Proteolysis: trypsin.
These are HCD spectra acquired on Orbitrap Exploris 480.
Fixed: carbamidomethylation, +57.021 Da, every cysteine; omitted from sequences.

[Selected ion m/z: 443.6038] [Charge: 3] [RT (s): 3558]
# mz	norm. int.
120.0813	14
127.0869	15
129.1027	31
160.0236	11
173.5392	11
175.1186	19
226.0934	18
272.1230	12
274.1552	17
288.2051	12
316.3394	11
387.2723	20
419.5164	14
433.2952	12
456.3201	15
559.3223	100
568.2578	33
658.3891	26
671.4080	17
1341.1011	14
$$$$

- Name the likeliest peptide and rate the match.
  KITLSQVGDVIR, confident

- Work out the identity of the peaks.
  175.1186 (y(1)+), 272.1230 (int. VGD), 288.2051 (y(2)+), 387.2723 (y(3)+), 456.3201 (b(4)+), 559.3223 (y(5)+), 658.3891 (y(6)+), 671.4080 (b(6)+)